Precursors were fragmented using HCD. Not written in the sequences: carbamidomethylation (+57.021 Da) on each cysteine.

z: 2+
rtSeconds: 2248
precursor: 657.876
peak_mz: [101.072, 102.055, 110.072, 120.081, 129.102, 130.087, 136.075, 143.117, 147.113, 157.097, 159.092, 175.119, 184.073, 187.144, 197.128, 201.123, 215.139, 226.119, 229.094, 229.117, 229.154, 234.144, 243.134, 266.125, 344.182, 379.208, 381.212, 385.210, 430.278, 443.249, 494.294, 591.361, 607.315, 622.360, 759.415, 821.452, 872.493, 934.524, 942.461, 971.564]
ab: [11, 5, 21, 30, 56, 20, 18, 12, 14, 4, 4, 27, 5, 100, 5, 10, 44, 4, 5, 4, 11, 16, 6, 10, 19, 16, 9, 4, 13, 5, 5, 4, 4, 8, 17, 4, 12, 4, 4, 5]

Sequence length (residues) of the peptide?
Number of residues: 11.

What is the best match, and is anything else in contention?
TLEVLHQIFSK
How sure: 99%
Competing matches: nothing close

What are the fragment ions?
| m/z | ion |
|---|---|
| 101.072 | imm Q |
| 102.055 | imm E |
| 110.072 | imm H |
| 120.081 | imm F |
| 129.102 | y1-18 |
| 130.087 | y1-17 |
| 147.113 | y1 |
| 187.144 | a2 |
| 197.128 | b2-18 |
| 201.123 | int. EV-28 |
| 215.139 | b2 |
| 229.117 | int. EV |
| 234.144 | y2 |
| 243.134 | int. LE |
| 266.125 | int. HQ |
| 344.182 | b3 |
| 379.208 | int. LHQ |
| 381.212 | y3 |
| 443.249 | b4 |
| 494.294 | y4 |
| 622.360 | y5 |
| 759.415 | y6 |
| 821.452 | b7 |
| 872.493 | y7 |
| 934.524 | b8 |
| 971.564 | y8 |